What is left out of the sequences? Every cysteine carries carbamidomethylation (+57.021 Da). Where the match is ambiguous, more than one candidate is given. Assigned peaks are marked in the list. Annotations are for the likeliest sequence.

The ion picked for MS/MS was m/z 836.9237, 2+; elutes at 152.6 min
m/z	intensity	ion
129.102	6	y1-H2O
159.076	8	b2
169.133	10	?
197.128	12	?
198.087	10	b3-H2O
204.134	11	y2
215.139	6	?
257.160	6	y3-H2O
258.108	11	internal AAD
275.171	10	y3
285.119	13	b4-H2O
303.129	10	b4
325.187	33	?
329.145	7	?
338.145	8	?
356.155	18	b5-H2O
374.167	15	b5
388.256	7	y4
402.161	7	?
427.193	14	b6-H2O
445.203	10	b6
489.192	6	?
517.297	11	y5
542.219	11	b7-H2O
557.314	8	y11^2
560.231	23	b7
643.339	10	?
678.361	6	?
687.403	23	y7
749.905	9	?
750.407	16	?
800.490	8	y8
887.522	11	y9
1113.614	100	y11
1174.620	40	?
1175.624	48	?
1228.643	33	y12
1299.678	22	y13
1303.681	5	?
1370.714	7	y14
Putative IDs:
- ASGSAADPESIGIELAGK: very high
Modifications: none
Formula: C70H117N19O28
Theoretical neutral mass: 1671.8315 Da
Error: +0.8 ppm
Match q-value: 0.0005
Peptide ends: one end was not made by the enzyme
Residues whose order the peaks leave open: A1-S2, G3-S4, P8-E9, G12-I13, G17-K18

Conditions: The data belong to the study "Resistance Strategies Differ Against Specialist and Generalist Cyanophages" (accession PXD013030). Conditions of this sample: organism: Synechococcus; treatment: cyanophage infection. Enzymatic digestion was performed using trypsin. The measurements used Q Exactive as the mass spectrometer and HCD for fragmentation.